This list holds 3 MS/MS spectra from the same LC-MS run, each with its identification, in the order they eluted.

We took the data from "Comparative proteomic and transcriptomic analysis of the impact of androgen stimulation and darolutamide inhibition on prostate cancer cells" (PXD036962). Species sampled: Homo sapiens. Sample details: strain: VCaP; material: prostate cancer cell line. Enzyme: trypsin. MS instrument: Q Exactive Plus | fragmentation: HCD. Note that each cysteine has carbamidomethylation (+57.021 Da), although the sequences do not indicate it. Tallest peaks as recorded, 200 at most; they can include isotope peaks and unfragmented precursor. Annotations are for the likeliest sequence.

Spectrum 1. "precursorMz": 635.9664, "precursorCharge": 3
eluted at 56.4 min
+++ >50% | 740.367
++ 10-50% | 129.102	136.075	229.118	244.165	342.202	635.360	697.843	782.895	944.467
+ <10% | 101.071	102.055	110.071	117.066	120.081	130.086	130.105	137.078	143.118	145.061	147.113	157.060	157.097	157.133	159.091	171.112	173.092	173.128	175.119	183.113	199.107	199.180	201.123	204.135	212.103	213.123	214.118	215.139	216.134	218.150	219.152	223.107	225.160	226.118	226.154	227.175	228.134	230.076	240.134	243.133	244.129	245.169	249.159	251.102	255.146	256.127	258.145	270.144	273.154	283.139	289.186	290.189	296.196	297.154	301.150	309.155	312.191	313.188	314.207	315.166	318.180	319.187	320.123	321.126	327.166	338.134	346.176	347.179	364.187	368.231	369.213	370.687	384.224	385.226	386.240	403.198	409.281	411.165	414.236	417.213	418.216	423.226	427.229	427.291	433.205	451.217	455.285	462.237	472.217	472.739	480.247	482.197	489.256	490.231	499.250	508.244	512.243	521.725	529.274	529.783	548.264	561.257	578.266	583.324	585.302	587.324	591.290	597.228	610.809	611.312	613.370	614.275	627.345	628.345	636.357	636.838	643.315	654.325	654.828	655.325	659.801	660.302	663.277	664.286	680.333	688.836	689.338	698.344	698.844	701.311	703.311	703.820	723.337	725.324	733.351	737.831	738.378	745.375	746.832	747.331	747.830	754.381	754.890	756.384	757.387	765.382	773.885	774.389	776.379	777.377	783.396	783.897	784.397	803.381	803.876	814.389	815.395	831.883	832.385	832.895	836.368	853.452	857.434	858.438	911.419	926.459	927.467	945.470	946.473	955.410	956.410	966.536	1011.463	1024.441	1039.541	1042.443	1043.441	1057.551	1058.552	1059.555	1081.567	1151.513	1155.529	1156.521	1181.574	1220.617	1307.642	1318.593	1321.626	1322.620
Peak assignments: 944.467 is y9-H3PO4 | 129.102 is y1-H2O | 244.165 is y2 | 782.895 is y15-H3PO4++ | 136.075 is Imm-Y | 697.843 is y13-H3PO4++ | 783.396 is y15-H3PO4++ M+1 | 384.224 is y4-H3PO4 | 529.274 is y10-H3PO4++ | 1057.551 is y10-H3PO4 | 698.344 is y13-H3PO4++ M+1 | 945.470 is y9-H3PO4 M+1 | 1042.443 is y9 | 320.123 is int. SSY-H2O | 145.061 is b2 | 244.129 is b3 | 746.832 is y13++ | 301.150 is b4 | 831.883 is y15++ | 338.134 is int. SSY | 857.434 is y8-H3PO4 | 654.325 is y12-H3PO4++ | 147.113 is y1 | 1043.441 is y9 M+1 | 783.897 is y15-H3PO4++ M+2 | 386.240 is a5 | 747.331 is y13++ M+1 | 832.385 is y15++ M+1 | 346.176 is int. SYL-H2O | 1058.552 is y10-H3PO4 M+1 | 258.145 is int. GLS | 1155.529 is y10 | 955.410 is y8 | 610.809 is y11-H3PO4++ | 157.097 is y3-H3PO4++ | 117.066 is a2 | 698.844 is y13-H3PO4++ M+2 | 627.345 is y6-H3PO4 | 754.381 is y14-H3PO4++ | 611.312 is y11-H3PO4++ M+1 | 654.828 is y12-H3PO4++ M+1 | 703.311 is y12++ | 499.250 is y5-H3PO4 | 756.384 is y7-H3PO4 | 283.139 is b4-H2O | 226.118 is b3-H2O | 240.134 is int. GLS-H2O | 482.197 is y4 | 226.154 is y2-H2O | 725.324 is y6 | 858.438 is y8-H3PO4 M+1 | 521.725 is y9++ | 102.055 is Imm-E | 216.134 is a3 | 414.236 is b5 | 1220.617 is y11-H3PO4 | 660.302 is y11++ M+1 | 130.086 is y1-NH3 | 451.217 is int. LSSY | 597.228 is y5 | 385.226 is y4-H3PO4 M+1 | 1181.574 is b12 | 214.118 is int. GVG | 578.266 is y10++ | 956.410 is y8 M+1 | 946.473 is y9-H3PO4 M+2 | 659.801 is y11++ | 313.188 is y3-H3PO4 | 245.169 is y2 M+1 | 803.381 is y14++ | 747.830 is y13++ M+2 | 655.325 is y12-H3PO4++ M+2 | 273.154 is a4 | 472.739 is y9-H3PO4++ | 364.187 is int. SYL | 733.351 is b8-H2O | 315.166 is int. KDA | 1059.555 is y10-H3PO4 M+2 | 784.397 is y15-H3PO4++ M+3 | 137.078 is Imm-Y M+1 | 321.126 is int. SSY-H2O M+1 | 1318.593 is y11 | 628.345 is y6-H3PO4 M+1 | 411.165 is y3 | 1024.441 is y9-H2O | 130.105 is y1-H2O M+1 | 737.831 is y13-H2O++ | 803.876 is y14++ M+1 | 1307.642 is y12-H3PO4 | 757.387 is y7-H3PO4 M+1
Possible sequences:
* SGVGLSSYLSTEKDAS[Phospho]PK 0.98
Formula: C78H129N20O33P
Monoisotopic mass: 1904.8769 Da
Protein match: Specifically androgen-regulated gene protein (SARG, Q9BW04)
Species: Homo sapiens

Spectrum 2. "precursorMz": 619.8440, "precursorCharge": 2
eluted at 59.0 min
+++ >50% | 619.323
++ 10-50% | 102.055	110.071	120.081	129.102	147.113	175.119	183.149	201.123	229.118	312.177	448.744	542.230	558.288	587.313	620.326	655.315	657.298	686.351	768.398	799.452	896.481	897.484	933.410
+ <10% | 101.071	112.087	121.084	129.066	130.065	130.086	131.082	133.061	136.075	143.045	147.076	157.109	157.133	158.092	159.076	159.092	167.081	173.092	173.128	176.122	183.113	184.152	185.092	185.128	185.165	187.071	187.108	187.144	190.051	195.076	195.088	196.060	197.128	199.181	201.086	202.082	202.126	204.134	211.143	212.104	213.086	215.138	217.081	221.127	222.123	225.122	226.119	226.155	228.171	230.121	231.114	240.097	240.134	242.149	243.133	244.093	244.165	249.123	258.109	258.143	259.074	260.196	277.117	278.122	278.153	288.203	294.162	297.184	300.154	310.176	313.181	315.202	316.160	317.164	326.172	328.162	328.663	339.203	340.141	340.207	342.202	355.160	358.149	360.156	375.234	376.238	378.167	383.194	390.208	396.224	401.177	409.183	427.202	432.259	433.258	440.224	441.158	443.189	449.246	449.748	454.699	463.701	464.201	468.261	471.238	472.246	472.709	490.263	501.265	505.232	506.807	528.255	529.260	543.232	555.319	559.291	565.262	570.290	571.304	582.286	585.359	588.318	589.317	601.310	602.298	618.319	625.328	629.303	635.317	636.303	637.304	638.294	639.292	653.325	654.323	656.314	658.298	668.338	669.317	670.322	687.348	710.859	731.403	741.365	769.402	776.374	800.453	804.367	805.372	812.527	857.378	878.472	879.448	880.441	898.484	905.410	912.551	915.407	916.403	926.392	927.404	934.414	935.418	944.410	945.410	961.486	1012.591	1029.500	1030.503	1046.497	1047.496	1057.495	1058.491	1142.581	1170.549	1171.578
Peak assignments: 896.481 is y9 | 229.118 is b2 | 201.123 is a2 | 897.484 is y9 M+1 | 129.102 is y1-H2O | 686.351 is y7 | 448.744 is y9++ | 102.055 is Imm-E | 147.113 is y1 | 558.288 is y6 | 244.165 is y2 | 449.246 is y9++ M+1 | 339.203 is int. PLQ | 130.086 is y1-NH3 | 669.317 is y7-NH3 | 898.484 is y9 M+2 | 687.348 is y7 M+1 | 342.202 is b3 | 230.121 is b2 M+1 | 315.202 is y3 | 582.286 is int. PLQGGE | 559.291 is y6 M+1 | 101.071 is Imm-Q | 202.126 is a2 M+1 | 355.160 is int. GEAP | 244.093 is int. GGE | 668.338 is y7-H2O | 501.265 is y5 | 240.097 is int. GEA-H2O | 226.155 is y2-H2O | 879.448 is y9-NH3 | 449.748 is y9++ M+2 | 670.322 is y7-NH3 M+1 | 258.109 is int. GEA | 340.207 is int. PLQ M+1 | 878.472 is y9-H2O | 396.224 is int. PLQG
Possible sequences:
* DLIPLQGGEAPK selected as M+1 0.99
Formula: C55H92N14O18
Monoisotopic mass: 1236.6714 Da
Protein match: Solute carrier family 2, facilitated glucose transporter member 10 (SLC2A10, O95528)
Species: Homo sapiens

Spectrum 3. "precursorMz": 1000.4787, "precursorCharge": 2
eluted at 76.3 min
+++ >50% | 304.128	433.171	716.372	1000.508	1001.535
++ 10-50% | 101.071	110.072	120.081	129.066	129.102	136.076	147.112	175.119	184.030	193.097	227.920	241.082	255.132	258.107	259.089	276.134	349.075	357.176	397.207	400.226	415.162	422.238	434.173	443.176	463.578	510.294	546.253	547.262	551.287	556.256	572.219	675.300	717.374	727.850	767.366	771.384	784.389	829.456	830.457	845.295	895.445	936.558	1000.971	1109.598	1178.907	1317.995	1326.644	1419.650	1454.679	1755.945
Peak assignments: 433.171 is b3 | 304.128 is b2 | 546.253 is b4 | 129.102 is y1-H2O | 895.445 is y7 | 120.081 is Imm-F | 241.082 is int. EE-H2O | 434.173 is b3 M+1 | 1454.679 is y12 | 767.366 is y6 | 258.107 is int. QE | 147.112 is y1 | 276.134 is a2 | 784.389 is y13++ | 422.238 is y3 | 415.162 is b3-H2O | 259.089 is int. EE | 101.071 is Imm-Q | 1109.598 is y9 | 675.300 is b5 | 551.287 is y4 | 727.850 is y12++
Possible sequences:
* [Formyl]-FQELESETLKSEEFQK 0.90
Formula: C88H134N20O33
Monoisotopic mass: 1998.9422 Da
Protein match: Prostatic acid phosphatase (ACP3, P15309)
Species: Homo sapiens